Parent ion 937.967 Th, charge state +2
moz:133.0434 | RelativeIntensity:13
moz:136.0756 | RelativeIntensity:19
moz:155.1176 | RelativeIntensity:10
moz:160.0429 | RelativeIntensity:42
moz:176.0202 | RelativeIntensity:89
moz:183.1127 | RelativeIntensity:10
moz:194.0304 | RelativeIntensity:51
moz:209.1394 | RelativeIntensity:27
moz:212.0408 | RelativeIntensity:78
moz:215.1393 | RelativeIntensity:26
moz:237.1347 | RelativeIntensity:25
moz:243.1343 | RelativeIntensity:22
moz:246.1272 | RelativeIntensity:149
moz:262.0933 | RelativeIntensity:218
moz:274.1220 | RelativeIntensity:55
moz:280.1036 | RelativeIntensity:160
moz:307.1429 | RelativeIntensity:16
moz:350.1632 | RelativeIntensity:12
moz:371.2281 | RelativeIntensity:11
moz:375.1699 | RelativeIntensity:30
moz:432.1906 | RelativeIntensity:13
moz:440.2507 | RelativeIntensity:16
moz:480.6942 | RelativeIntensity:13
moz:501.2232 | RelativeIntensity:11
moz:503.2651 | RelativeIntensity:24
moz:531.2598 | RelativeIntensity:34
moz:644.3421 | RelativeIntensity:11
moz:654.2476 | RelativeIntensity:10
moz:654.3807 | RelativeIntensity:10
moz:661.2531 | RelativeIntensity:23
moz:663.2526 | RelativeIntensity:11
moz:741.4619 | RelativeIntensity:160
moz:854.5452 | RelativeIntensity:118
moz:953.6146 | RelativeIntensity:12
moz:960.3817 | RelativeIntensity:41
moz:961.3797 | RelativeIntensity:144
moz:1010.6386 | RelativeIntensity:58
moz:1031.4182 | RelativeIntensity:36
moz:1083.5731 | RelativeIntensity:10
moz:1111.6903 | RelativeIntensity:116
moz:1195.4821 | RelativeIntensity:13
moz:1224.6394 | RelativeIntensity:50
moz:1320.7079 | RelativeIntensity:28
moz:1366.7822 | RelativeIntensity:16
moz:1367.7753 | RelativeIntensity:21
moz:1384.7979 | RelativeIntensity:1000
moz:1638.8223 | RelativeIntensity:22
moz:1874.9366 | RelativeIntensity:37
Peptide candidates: {"MAFRFSGEGVYC(+57.02)PILK": "25%", "HVMLSYQWDIQDLVK": "20%"}
The evidence is split between these peptides.
Precursor neutral mass: 1873.919 Da
Labelled peaks under the best match:
133.0434 imm(C(cam))
136.0756 imm(Y)
531.2598 y9-17^2+
1874.9366 prec

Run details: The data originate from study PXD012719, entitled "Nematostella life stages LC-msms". The sample was obtained from Nematostella vectensis. Enzyme used for proteolysis: trypsin. Acquired on Q Exactive. Where isotope peaks gave a fragment's charge, it was converted to its singly charged m/z.